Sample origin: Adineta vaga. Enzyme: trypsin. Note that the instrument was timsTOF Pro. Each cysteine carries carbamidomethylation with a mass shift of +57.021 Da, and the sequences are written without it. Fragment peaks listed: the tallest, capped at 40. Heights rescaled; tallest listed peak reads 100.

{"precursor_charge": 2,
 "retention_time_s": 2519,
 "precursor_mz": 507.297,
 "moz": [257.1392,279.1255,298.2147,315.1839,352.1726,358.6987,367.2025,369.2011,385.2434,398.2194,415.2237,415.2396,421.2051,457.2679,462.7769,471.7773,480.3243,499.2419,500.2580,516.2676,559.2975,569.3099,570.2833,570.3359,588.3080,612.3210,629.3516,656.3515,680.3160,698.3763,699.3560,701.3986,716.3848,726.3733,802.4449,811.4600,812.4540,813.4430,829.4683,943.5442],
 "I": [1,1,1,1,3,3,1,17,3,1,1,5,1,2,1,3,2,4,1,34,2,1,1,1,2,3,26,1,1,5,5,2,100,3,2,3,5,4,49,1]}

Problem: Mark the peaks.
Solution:
- y3, 369.2011
- y4, 516.2676
- y5, 629.3516
- y5++, 315.1839
- y6, 716.3848
- y6++, 358.6987
- y7, 829.4683
- y7++, 415.2396
- y8++, 471.7773
- b3, 298.2147
- b4, 385.2434
- y3-NH3, 352.1726
- y4-NH3, 499.2419
- y5-NH3, 612.3210
- y6-H2O, 698.3763
- y6-NH3, 699.3560
- y7-H2O, 811.4600
- y7-NH3, 812.4540
- y8-H2O++, 462.7769
- b5-H2O, 480.3243
- internal LFH, 398.2194

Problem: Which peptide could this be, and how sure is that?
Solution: ALISLFHGR 99%

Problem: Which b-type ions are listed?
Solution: b3 and b4.

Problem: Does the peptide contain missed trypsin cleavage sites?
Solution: Zero missed sites.

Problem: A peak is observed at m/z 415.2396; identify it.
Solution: The identity of the m/z 415.2396 peak is y7++: the last 7 residues (ISLFHGR), charge 2+.